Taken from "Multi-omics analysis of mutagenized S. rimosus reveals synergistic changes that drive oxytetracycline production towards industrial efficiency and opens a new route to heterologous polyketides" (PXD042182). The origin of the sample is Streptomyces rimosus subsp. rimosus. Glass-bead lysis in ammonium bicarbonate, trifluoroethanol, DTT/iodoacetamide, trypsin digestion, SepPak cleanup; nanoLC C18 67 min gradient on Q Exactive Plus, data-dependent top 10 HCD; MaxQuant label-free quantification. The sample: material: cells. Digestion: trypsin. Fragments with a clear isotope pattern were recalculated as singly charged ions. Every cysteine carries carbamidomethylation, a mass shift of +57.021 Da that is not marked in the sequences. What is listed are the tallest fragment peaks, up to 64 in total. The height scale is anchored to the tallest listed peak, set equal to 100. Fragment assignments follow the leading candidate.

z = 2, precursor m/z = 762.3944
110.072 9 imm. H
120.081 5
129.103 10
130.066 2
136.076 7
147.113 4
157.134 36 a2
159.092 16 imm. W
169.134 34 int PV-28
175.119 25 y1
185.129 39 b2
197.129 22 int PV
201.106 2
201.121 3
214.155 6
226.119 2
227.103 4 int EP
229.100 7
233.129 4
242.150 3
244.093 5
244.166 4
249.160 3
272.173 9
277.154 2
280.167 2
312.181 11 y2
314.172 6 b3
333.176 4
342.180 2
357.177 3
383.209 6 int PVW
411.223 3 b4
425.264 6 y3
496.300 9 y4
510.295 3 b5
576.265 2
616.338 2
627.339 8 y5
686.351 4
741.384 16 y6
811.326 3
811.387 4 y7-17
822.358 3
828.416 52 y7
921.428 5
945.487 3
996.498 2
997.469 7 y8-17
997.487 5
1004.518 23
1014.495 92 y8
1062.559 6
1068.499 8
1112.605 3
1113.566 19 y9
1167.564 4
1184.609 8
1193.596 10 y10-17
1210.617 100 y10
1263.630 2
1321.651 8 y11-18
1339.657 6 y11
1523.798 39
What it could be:
1. ALEPVWSNMALHR (confident)
PTMs: none
Formula: C68H106N20O18S
Monoisotopic mass: 1522.7715 Da
Error: +1.8 ppm
Residues whose order the peaks leave open: A1-L2